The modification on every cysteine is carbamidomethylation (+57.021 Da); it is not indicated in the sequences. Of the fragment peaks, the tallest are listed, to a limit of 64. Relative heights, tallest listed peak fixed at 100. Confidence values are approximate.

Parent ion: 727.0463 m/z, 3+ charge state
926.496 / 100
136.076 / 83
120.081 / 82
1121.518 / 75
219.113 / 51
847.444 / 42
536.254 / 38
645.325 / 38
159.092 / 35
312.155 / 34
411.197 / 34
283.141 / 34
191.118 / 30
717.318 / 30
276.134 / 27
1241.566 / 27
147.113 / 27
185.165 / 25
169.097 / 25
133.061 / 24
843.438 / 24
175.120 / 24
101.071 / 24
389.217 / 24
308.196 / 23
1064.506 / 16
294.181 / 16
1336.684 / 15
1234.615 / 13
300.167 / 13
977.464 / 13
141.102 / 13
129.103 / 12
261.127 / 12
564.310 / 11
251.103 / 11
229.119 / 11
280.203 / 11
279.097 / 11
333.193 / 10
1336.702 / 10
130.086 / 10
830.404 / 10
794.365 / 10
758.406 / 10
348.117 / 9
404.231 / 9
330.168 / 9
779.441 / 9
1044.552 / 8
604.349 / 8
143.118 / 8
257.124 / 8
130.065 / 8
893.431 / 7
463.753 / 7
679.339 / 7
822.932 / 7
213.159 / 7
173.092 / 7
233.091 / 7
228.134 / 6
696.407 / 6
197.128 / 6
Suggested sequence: FQLM(+15.99)PPIPGQQPAISTYFK 99%
Modifications: oxidation on M4 | Molecular formula: C103H155N23O27S | Monoisotopic mass: 2178.1183 Da | Precursor mass error: -0.6 ppm | Intensity explained: 47% | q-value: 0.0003 | Taxon: Trypanosoma brucei | Residues the ladder does not order: F1-Q2, P5-I7, P8-Q11, P12-A13, S15-Y17
Peak assignments:
926.496 / 100 [y8]
136.076 / 83 [Imm-Y]
120.081 / 82 [Imm-F]
1121.518 / 75 [?]
219.113 / 51 [?]
847.444 / 42 [?]
536.254 / 38 [b4]
645.325 / 38 [y5]
159.092 / 35 [?]
312.155 / 34 [?]
411.197 / 34 [PGQQ internal]
283.141 / 34 [PGQ internal]
191.118 / 30 [?]
717.318 / 30 [?]
276.134 / 27 [b2]
1241.566 / 27 [?]
147.113 / 27 [y1]
185.165 / 25 [?]
169.097 / 25 [?]
133.061 / 24 [?]
843.438 / 24 [b7]
175.120 / 24 [?]
101.071 / 24 [Imm-Q]
389.217 / 24 [b3]
308.196 / 23 [PPI internal]
1064.506 / 16 [?]
294.181 / 16 [y2]
1336.684 / 15 [y12]
1234.615 / 13 [?]
300.167 / 13 [?]
977.464 / 13 [?]
141.102 / 13 [?]
129.103 / 12 [y1-H2O]
261.127 / 12 [?]
564.310 / 11 [?]
251.103 / 11 [?]
229.119 / 11 [?]
280.203 / 11 [?]
279.097 / 11 [?]
333.193 / 10 [?]
1336.702 / 10 [?]
130.086 / 10 [y1-NH3]
830.404 / 10 [?]
794.365 / 10 [?]
758.406 / 10 [y6]
348.117 / 9 [?]
404.231 / 9 [?]
330.168 / 9 [?]
779.441 / 9 [b7-CH4SO]
1044.552 / 8 [?]
604.349 / 8 [?]
143.118 / 8 [?]
257.124 / 8 [?]
130.065 / 8 [?]
893.431 / 7 [?]
463.753 / 7 [y8(2+)]
679.339 / 7 [?]
822.932 / 7 [?]
213.159 / 7 [?]
173.092 / 7 [?]
233.091 / 7 [?]
228.134 / 6 [?]
696.407 / 6 [?]
197.128 / 6 [?]

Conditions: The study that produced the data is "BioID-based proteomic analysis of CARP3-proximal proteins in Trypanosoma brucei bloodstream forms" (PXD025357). Sample source (organism): Trypanosoma brucei. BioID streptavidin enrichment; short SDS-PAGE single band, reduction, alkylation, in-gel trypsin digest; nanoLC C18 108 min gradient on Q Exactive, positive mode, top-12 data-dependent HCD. Digestion enzyme: trypsin. For these measurements the instrument was Q Exactive. Peaks come from MaxQuant's processed lists, in which most multiply charged fragments are given as 1+.